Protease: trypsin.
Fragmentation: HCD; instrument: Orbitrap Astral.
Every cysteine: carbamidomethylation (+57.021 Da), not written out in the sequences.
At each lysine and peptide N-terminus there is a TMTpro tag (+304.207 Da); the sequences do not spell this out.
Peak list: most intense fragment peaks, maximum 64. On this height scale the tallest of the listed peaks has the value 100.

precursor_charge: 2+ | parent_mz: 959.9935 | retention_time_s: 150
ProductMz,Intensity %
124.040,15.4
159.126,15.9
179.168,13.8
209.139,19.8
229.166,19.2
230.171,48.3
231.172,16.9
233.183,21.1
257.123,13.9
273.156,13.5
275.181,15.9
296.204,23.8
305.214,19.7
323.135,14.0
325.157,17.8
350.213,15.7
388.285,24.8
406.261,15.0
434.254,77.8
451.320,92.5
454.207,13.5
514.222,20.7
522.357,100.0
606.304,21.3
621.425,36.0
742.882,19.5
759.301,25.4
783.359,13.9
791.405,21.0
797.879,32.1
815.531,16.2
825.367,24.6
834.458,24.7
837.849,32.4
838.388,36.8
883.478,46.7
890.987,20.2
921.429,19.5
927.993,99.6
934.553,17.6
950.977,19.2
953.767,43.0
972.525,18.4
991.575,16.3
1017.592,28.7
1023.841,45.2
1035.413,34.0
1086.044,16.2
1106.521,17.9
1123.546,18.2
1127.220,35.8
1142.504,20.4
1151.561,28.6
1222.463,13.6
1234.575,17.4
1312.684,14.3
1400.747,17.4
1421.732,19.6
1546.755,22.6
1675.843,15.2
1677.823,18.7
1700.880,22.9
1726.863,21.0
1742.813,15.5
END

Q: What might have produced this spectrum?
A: EGDTMM[Oxidation]GQQVAK
Posterior probability: 95%

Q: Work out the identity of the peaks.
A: 305.214: whole tag | 406.261: a1 | 434.254: b1 | 451.320: y1 | 522.357: y2 | 606.304: b3 | 621.425: y3 | 838.388: b5 | 921.429: b6-CH4SO | 927.993: precursor-CH4SO²⁺ | 934.553: y6 | 950.977: precursor-H2O²⁺ | 1017.592: y7-CH4SO | 1421.732: y11-CH4SO

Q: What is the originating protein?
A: Prostaglandin reductase 1 (PTGR1, Q14914), residues 59 to 70.

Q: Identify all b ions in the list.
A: b1, b3 and b5.

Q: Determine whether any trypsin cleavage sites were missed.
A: None were missed.

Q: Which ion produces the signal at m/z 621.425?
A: m/z 621.425 represents y3, namely the last 3 residues (VAK), charge 1+.